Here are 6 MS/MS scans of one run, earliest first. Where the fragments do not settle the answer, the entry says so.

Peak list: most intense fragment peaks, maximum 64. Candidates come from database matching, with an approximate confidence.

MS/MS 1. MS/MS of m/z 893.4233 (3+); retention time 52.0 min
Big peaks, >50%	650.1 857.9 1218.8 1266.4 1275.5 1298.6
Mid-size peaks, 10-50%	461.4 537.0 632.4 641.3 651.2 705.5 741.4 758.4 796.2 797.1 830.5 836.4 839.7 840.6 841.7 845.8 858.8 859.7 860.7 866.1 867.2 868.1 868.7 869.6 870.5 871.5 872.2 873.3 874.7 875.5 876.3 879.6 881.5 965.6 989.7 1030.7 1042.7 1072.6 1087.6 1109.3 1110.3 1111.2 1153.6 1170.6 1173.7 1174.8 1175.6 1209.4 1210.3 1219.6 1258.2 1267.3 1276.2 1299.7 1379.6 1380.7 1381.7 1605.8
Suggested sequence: KLSEC[Carbamidomethyl]LQEVYEPEWPGRDEANK selected as M+1
Certainty: 0.85
Lower-ranked matches: something else, probability 0.15
Modifications: carbamidomethylation on C5
Protein match: Myc box-dependent-interacting protein 1 (Bin1, O08539)
Annotation:
650.1,y11++
1218.8,y20++
1275.5,y21++
1298.6,y11
1266.4,b21++
1110.3,y18++
796.2,y13++
1173.7,b19++
1379.6,b11
1380.7,b11 13C
1109.3,b18++
1299.7,y11 13C
1072.6,y9
1087.6,b9
537.0,y9++
1030.7,y17++
461.4,y4
705.5,y12-H2O++
845.8,y14++
1605.8,b13
1042.7,b17-H2O++
1209.4,b20++ or y20-H2O++

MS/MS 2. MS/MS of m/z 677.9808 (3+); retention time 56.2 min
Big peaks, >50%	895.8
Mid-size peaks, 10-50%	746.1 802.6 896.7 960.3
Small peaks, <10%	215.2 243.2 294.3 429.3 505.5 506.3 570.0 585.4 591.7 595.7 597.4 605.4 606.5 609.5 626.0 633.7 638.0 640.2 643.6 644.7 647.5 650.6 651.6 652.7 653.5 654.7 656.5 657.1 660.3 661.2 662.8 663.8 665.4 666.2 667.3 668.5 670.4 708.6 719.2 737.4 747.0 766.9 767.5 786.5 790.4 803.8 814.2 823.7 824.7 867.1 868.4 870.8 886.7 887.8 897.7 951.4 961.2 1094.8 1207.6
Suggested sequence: IEWLESHQDADIED[Carbamidomethyl]FK
Certainty: 0.35
Lower-ranked matches: IEWLESHQDADIE[Carbamidomethyl]DFK, probability 0.25; IEWLE[Carbamidomethyl]SHQDADIEDFK, probability 0.10; IEWLESH[Carbamidomethyl]QDADIEDFK, probability 0.05; something else, probability 0.25
Localization is not certain.
Annotation, taking the likeliest candidate:
895.8,y14++ or b7
802.6,y13++
746.1,y12++
960.3,y15++
823.7,y6
595.7,y4
429.3,b3
638.0,y10++
708.6,y5
505.5,y8++
294.3,y2
824.7,y6 13C

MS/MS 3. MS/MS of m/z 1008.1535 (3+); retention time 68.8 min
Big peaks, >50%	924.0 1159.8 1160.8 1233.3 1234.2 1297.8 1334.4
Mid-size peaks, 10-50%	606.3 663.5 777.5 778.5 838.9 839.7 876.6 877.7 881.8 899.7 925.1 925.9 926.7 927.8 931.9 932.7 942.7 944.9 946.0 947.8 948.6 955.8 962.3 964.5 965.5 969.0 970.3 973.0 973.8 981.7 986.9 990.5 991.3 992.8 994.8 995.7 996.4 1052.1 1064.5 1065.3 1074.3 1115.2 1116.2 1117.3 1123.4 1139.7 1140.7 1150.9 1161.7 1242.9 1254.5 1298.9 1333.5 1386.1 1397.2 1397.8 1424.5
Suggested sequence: VEQAEFSELN[Deamidated]LVAHADGTYAVDM[Oxidation]QVLR
Certainty: 0.35
Lower-ranked matches: VEQAEFSELNLVAHADGTYAVDM[Oxidation]Q[Deamidated]VLR, probability 0.20; VEQ[Deamidated]AEFSELNLVAHADGTYAVDM[Oxidation]QVLR, probability 0.10; something else, probability 0.35
Localization is not certain.
Annotation, taking the likeliest candidate:
995.7,y18++
777.5,y6
947.8,y8
876.6,y7
1397.8,y25++
1065.3,b20-H2O++
877.7,y7 13C
1074.3,b20++
1052.1,y19++
778.5,y6 13C
881.8,y16++

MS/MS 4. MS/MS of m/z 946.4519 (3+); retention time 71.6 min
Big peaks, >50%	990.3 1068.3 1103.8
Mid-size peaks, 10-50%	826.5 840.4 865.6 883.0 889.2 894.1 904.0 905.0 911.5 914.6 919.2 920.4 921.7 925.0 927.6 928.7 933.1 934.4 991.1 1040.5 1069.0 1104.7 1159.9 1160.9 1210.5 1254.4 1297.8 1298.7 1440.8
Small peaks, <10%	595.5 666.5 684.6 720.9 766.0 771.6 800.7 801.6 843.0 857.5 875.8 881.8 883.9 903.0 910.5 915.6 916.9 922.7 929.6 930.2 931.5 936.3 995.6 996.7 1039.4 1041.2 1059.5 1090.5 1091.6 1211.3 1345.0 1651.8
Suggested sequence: ELSSTLAGVSDVSFDSDHQFPLDELK selected as M+1
Certainty: 0.60
Lower-ranked matches: ELSSTLAGVSDVSFDSDHQ[Deamidated]FPLDELK, probability 0.05; something else, probability 0.35
A deamidated peptide is hard to tell from a heavier isotope of the unmodified one.
Annotation, taking the likeliest candidate:
1068.3,y19++
1103.8,y20++
990.3,y17++
1297.8,y24++
1159.9,y21++
927.6,b10-H2O
889.2,y15++
1210.5,y22++
1254.4,y23++
840.4,b9-H2O
865.6,y24+++
1039.4,y18++

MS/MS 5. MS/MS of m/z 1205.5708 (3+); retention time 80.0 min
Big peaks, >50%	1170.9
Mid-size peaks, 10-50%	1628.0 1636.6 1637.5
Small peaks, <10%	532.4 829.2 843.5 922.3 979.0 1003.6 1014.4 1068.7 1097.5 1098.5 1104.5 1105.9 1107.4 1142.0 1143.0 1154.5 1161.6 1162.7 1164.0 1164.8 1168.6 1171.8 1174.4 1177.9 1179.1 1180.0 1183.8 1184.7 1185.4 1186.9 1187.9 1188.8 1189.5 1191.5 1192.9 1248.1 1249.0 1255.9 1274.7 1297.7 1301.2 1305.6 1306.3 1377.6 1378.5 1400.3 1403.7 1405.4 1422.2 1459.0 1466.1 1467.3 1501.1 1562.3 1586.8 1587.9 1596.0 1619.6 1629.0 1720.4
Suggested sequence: DGM[Oxidation]FSESSFNSPQGVAIADNVIYVADTEN[Deamidated]HLIR selected as M+1
Certainty: 0.45
Lower-ranked matches: DGM[Oxidation]FSESSFNSPQGVAIADNVIYVADTENHLIR selected as M+2, probability 0.35; DGM[Oxidation]FSESSFNSPQGVAIADN[Deamidated]VIYVADTENHLIR selected as M+1, probability 0.10; NYM[Oxidation]VQTEDQYIFIHDALLEAVTC[Carbamidomethyl]GNTEVPAR selected as M+1, probability 0.05
Protein match: NHL repeat-containing protein 2 (Nhlrc2, Q8BZW8)
Annotation, taking the likeliest candidate:
1168.6,y10
1586.8,b15
1720.4,b32++

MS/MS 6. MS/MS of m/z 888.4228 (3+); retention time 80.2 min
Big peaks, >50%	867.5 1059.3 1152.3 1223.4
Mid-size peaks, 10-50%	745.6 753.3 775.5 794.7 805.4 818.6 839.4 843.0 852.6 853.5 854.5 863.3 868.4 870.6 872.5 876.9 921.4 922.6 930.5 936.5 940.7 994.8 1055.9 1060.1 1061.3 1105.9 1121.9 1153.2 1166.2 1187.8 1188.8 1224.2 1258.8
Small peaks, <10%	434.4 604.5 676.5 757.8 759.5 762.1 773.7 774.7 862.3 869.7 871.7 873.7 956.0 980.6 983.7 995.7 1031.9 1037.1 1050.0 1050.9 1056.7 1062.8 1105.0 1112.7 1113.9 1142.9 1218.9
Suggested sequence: FAAAWEEVGDAFEKEETFALSSTK
Certainty: 0.99
Modifications: none
Precursor mass error: +1.0 ppm
Protein match: Coatomer subunit gamma-2 (Copg2, Q9QXK3)
Annotation:
1152.3,y20++
1059.3,y19++
1223.4,y22++
1187.8,y21++
994.8,y18++
794.7,y14++
753.3,y7
805.4,b7
1258.8,y23++
676.5,b6 or y12-H2O++
983.7,y9
956.0,b17++

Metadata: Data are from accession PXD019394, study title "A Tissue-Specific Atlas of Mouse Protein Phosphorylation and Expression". The sample under study is from Mus musculus. Part of a tissue atlas of mouse protein expression and phosphorylation across nine tissues. These runs hold brain protein expression profiled by GeLC-MS, with 12 gel slices, and testis phosphoproteome profiled by SCX fractionation and IMAC enrichment, with 12 fractions each injected twice. Sample details: run type: fraction series; material: brain; extract: whole proteome, in-gel tryptic digest; fraction: 6. The proteins were cleaved with trypsin. Instrument: LTQ Orbitrap (fragmentation by CID). Fragments were measured at unit resolution, so match them within 0.5 m/z.